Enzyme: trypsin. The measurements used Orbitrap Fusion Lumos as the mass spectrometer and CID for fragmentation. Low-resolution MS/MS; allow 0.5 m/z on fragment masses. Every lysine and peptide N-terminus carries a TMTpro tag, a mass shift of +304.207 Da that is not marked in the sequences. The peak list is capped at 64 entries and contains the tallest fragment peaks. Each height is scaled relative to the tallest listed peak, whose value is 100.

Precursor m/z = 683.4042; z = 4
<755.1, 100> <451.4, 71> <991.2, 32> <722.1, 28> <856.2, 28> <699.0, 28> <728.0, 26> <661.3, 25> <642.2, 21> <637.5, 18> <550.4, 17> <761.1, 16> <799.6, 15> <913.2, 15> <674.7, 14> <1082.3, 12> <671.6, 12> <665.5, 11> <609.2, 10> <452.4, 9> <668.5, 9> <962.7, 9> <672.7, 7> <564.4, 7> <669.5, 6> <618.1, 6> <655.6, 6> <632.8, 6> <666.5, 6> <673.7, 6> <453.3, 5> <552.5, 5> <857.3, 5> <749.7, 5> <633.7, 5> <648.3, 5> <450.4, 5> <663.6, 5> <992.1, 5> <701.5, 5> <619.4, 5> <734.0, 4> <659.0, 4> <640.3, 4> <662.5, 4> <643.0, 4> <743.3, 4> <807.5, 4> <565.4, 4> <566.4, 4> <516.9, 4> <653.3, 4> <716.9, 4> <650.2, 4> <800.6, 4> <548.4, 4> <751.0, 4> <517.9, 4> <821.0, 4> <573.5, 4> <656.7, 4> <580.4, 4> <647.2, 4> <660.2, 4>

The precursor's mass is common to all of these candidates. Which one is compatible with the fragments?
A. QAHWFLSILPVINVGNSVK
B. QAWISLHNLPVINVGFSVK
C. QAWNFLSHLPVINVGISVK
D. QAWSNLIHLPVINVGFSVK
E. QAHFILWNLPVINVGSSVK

It is C, QAWNFLSHLPVINVGISVK.

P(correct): 99%
Fragment matches: y1 at 451.4 | y1+i at 452.4 | y2 at 550.4 | y3-18 at 619.4 | y3 at 637.5 | y10^2 at 665.5 | y11^2 at 722.1 | b11^2 at 799.6 | y5 at 807.5 | b12^2 at 856.2 | b13^2 at 913.2 | b14^2 at 962.7 | b15^2 at 991.2 | b17-18^2 at 1082.3